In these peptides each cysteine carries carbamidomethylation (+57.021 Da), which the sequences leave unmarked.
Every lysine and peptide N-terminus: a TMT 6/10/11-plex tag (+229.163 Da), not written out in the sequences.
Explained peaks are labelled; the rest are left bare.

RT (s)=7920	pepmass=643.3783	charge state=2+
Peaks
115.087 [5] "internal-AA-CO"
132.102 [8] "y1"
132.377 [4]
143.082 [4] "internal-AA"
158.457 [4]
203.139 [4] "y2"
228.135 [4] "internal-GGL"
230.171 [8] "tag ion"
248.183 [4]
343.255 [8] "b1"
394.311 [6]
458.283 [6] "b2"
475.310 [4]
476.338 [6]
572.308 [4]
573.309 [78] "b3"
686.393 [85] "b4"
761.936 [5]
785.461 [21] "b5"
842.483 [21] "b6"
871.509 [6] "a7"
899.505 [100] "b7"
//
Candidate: IDDLVGGLAAL [0.99]
Modifications: only the fixed ones | Monoisotopic mass: 1284.7492 Da | Explained intensity: 90% | Cleavages seen: 9 of 10 | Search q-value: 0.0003 | Precursor neutral mass: 1284.742 Da

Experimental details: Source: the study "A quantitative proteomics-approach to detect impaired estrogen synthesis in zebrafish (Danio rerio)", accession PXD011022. The specimen is from Danio rerio. The sample: material: liver; time: 21 days exposure. Digested with trypsin. What were the spectra measured on? Q Exactive.